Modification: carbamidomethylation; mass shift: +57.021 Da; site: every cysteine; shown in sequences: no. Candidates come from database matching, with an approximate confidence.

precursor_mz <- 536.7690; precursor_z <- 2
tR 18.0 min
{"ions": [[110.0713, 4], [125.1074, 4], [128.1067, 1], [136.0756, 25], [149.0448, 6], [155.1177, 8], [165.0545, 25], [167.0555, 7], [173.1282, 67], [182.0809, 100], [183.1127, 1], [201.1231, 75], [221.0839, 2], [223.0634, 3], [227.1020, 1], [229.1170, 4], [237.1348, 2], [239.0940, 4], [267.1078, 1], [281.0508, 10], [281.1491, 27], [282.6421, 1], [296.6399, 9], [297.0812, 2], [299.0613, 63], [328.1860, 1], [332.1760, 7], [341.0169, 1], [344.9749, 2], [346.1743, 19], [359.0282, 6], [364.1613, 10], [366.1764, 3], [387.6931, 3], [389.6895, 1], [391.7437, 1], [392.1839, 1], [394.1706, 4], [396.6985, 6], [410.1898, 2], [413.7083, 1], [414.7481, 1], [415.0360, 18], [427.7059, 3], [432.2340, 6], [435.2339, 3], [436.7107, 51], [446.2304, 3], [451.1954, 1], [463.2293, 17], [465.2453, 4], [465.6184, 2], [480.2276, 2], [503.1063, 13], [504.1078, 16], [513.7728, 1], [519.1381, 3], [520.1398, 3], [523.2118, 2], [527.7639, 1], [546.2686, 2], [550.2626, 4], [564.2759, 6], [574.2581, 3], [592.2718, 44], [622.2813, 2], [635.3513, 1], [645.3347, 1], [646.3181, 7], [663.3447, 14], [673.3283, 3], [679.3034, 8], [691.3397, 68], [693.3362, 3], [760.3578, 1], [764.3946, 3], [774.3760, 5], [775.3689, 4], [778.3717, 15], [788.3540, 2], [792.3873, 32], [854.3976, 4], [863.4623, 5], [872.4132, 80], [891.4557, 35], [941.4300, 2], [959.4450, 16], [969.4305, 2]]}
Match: LSPEHVEVY
Probability correct: 0.99
Also possible: n/a
Mods: none | Chemical formula: C49H73N11O16 | Calculated monoisotopic mass: 1071.5237 Da | Mass error: -0.2 ppm | Explained intensity: 72% | Backbone bonds with an ion: 7 of 8 | Taxon: Homo sapiens | Measured neutral mass: 1071.523 Da
Fragment ions:
* 182.0809 = y1
* 872.4132 = y7
* 201.1231 = b2
* 691.3397 = int PEHVEV
* 173.1282 = a2
* 436.7107 = y7(2+)
* 592.2718 = int PEHVE
* 891.4557 = b8
* 792.3873 = b7
* 281.1491 = y2
* 136.0756 = imm Y
* 463.2293 = int PEHV
* 959.4450 = y8
* 663.3447 = b6
* 364.1613 = int PEH
* 332.1760 = b6(2+)
* 646.3181 = y5
* 396.6985 = b7(2+)
* 564.2759 = b5
* 774.3760 = b7-18
* 863.4623 = a8
* 854.3976 = y7-18
* 229.1170 = int VE
* 465.2453 = int HVEV
* 110.0713 = imm H
* 427.7059 = y7-18(2+)
* 446.2304 = b8(2+)
* 366.1764 = int EHV
* 387.6931 = b7-18(2+)
* 764.3946 = a7
* 237.1348 = int HV
* 480.2276 = y8(2+)
* 546.2686 = b5-18
* 941.4300 = y8-18
* 410.1898 = y3
* 635.3513 = a6
* 645.3347 = b6-18
* 527.7639 = precursor-18(2+)
* 328.1860 = int VEV
* 227.1020 = int PE
* 282.6421 = b5(2+)
* 451.1954 = int SPEH
* 392.1839 = y3-18
* 183.1127 = b2-18
* 267.1078 = int EH

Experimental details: The biological material was derived from Homo sapiens. The sample: material: sperm; extract: acid-extracted protamines, gel bands of protamine 1 and 2. Enzymatic digestion was performed using chymotrypsin. The instrument in this experiment was Orbitrap Fusion Lumos.